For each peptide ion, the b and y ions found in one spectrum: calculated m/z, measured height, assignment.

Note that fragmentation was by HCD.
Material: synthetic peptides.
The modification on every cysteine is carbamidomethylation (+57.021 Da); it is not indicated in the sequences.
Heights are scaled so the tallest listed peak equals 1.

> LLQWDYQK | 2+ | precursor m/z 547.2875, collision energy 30
- 147.113 = 0.11 "y1+"
- 227.175 = 0.45 "b2+"
- 275.171 = 0.13 "y2+"
- 355.234 = 0.13 "b3+"
- 434.203 = 0.10 "y6++"
- 438.235 = 0.29 "y3+"
- 490.745 = 0.04 "y7++"
- 553.262 = 0.32 "y4+"
- 739.341 = 0.85 "y5+"
- 867.400 = 1.00 "y6+"
- 980.484 = 0.27 "y7+"

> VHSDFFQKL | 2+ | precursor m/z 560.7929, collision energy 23
- 132.102 = 0.02 "y1+"
- 237.135 = 0.85 "b2+"
- 260.197 = 0.25 "y2+"
- 324.167 = 0.09 "b3+"
- 367.169 = 0.01 "b6++"
- 388.255 = 0.05 "y3+"
- 431.198 = 0.02 "b7++"
- 439.194 = 0.08 "b4+"
- 495.246 = 0.11 "b8++"
- 511.259 = 0.77 "y8++"
- 535.324 = 0.03 "y4+"
- 586.262 = 0.11 "b5+"
- 682.392 = 0.09 "y5+"
- 733.330 = 0.21 "b6+"
- 797.419 = 0.08 "y6+"
- 861.389 = 0.51 "b7+"
- 884.451 = 1.00 "y7+"
- 989.484 = 0.03 "b8+"
- 1021.510 = 0.02 "y8+"

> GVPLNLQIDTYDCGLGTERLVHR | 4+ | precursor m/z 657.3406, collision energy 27
- 157.097 = 0.12 "b2+"
- 175.119 = 0.05 "y1+"
- 254.150 = 0.03 "b3+"
- 340.719 = 0.03 "y5++"
- 433.231 = 0.02 "y11+++"
- 484.275 = 0.18 "y8++"
- 525.928 = 0.12 "y13+++"
- 540.817 = 0.05 "y9++"
- 559.611 = 0.05 "y14+++"
- 569.328 = 0.35 "y10++"
- 594.361 = 0.05 "b6+"
- 635.648 = 0.03 "y16+++"
- 649.343 = 0.56 "y11++"
- 680.431 = 0.06 "y5+"
- 706.857 = 1.00 "y12++"
- 722.420 = 0.06 "b7+"
- 788.388 = 0.42 "y13++"
- 818.081 = 0.07 "b22+++"
- 824.088 = 0.58 "y21+++"
- 838.912 = 0.41 "y14++"
- 896.426 = 0.39 "y15++"
- 952.968 = 0.23 "y16++"
- 1016.997 = 0.09 "y17++"
- 1073.539 = 0.04 "y18++"
- 1130.561 = 0.07 "y19++"

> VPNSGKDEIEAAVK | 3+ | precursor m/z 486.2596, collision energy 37
- 147.113 = 1.00 "y1+"
- 159.113 = 0.05 "y3++"
- 197.128 = 0.21 "b2+"
- 246.181 = 0.50 "y2+"
- 311.171 = 0.04 "b3+"
- 317.218 = 0.16 "y3+"
- 388.255 = 0.47 "y4+"
- 398.203 = 0.04 "b4+"
- 414.198 = 0.02 "b8++"
- 455.225 = 0.02 "b5+"
- 501.777 = 0.08 "y9++"
- 517.298 = 0.56 "y5+"
- 530.288 = 0.13 "y10++"
- 535.262 = 0.03 "b10++"
- 573.804 = 0.35 "y11++"
- 583.320 = 0.03 "b6+"
- 630.382 = 0.28 "y6+"
- 630.825 = 0.47 "y12++"
- 679.352 = 0.17 "y13++"
- 698.347 = 0.03 "b7+"
- 759.425 = 0.17 "y7+"
- 827.389 = 0.02 "b8+"
- 874.452 = 0.46 "y8+"
- 1002.547 = 0.08 "y9+"
- 1059.568 = 0.11 "y10+"
- 1146.600 = 0.09 "y11+"
- 1260.643 = 0.02 "y12+"

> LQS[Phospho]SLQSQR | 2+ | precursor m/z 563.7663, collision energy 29
- 175.119 = 0.12 "y1+"
- 242.150 = 0.62 "b2+"
- 303.178 = 0.11 "y2+"
- 316.180 = 0.01 "y5++"
- 390.210 = 0.60 "y3+"
- 409.148 = 0.10 "b3+"
- 496.180 = 0.04 "b4+"
- 507.224 = 0.22 "y8++"
- 518.268 = 0.53 "y4+"
- 631.352 = 0.25 "y5+"
- 718.384 = 0.58 "y6+"
- 737.323 = 0.02 "b6+"
- 885.383 = 1.00 "y7+"
- 1013.441 = 0.02 "y8+"

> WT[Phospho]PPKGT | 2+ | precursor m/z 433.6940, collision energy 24
- 120.066 = 0.03 "y1+"
- 177.087 = 0.04 "y2+"
- 250.147 = 0.03 "y5++"
- 305.182 = 0.02 "y3+"
- 368.101 = 0.29 "b2+"
- 402.235 = 0.07 "y4+"
- 499.287 = 1.00 "y5+"
- 680.302 = 0.05 "y6+"

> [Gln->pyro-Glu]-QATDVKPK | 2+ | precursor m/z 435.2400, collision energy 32
- 147.113 = 0.14 "y1+"
- 183.076 = 0.14 "b2+"
- 236.168 = 0.04 "y4++"
- 244.166 = 1.00 "y2+"
- 284.124 = 0.16 "b3+"
- 293.682 = 0.10 "y5++"
- 344.205 = 0.28 "y6++"
- 372.261 = 0.51 "y3+"
- 379.724 = 0.03 "y7++"
- 399.151 = 0.46 "b4+"
- 471.329 = 0.33 "y4+"
- 498.219 = 0.04 "b5+"
- 586.356 = 0.30 "y5+"
- 687.404 = 0.08 "y6+"
- 723.367 = 0.04 "b7+"

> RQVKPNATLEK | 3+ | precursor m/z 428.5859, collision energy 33
- 147.113 = 0.92 "y1+"
- 276.155 = 0.25 "y2+"
- 285.167 = 0.35 "b2+"
- 305.195 = 0.19 "b5++"
- 362.217 = 0.09 "b6++"
- 384.235 = 1.00 "b3+"
- 386.714 = 0.39 "y7++"
- 389.239 = 0.24 "y3+"
- 397.735 = 0.21 "b7++"
- 448.259 = 0.44 "b8++"
- 490.287 = 0.24 "y4+"
- 504.801 = 0.30 "b9++"
- 512.330 = 0.99 "b4+"
- 561.324 = 0.29 "y5+"
- 564.325 = 0.02 "y10++"
- 569.322 = 0.17 "b10++"
- 675.367 = 0.36 "y6+"
- 723.426 = 0.09 "b6+"
- 772.420 = 0.43 "y7+"
- 794.463 = 0.08 "b7+"
- 895.511 = 0.05 "b8+"
- 900.515 = 0.02 "y8+"

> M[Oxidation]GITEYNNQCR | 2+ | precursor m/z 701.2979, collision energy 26
- 175.119 = 0.03 "y1+"
- 205.064 = 0.20 "b2+"
- 318.148 = 0.55 "b3+"
- 335.150 = 0.09 "y2+"
- 419.196 = 0.07 "b4+"
- 463.208 = 0.05 "y3+"
- 542.727 = 0.04 "y8++"
- 548.238 = 0.06 "b5+"
- 577.251 = 0.07 "y4+"
- 599.269 = 0.03 "y9++"
- 691.294 = 0.19 "y5+"
- 711.302 = 0.02 "b6+"
- 854.357 = 0.33 "y6+"
- 983.400 = 0.30 "y7+"
- 1084.448 = 1.00 "y8+"
- 1197.532 = 0.04 "y9+"
- 1254.553 = 0.08 "y10+"